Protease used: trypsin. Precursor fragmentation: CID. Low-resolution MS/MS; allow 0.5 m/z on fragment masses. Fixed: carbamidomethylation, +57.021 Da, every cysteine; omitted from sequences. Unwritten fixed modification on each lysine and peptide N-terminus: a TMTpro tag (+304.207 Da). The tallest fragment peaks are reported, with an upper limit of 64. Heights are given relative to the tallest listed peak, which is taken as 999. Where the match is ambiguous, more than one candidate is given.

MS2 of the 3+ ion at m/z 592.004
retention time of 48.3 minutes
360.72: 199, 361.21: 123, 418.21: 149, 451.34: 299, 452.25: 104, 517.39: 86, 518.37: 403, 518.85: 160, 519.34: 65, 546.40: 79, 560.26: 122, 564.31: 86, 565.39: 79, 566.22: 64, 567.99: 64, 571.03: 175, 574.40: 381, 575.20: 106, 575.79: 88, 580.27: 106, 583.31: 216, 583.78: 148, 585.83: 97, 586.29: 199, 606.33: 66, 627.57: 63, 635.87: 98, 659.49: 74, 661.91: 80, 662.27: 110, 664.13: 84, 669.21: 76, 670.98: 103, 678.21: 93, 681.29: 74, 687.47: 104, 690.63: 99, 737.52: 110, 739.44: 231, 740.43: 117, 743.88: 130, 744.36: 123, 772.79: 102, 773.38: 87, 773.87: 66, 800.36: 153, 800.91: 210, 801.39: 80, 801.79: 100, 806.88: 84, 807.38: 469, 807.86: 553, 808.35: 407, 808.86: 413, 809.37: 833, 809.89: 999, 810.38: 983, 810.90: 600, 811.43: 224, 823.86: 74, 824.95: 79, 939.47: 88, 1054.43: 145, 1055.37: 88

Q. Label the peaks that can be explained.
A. b5 = 810.38; y6^2 = 518.37; b4 = 739.44; y7^2 = 583.31; b9^2 = 800.91; prec-H2O^3 = 586.29; y8^3 or y4^2 = 418.21; b7 = 1054.43; b8^2 = 743.88; b4 iso1 = 740.43; y9^2 = 662.27; b7 iso1 = 1055.37; b6 = 939.47

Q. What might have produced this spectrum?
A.
1. FASEAEDKIR (confident)

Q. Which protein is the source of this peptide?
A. Leucine--tRNA ligase, cytoplasmic (LARS1, Q9P2J5), residues 1040 to 1049.

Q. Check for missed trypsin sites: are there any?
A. The number of missed sites is 1: after K8.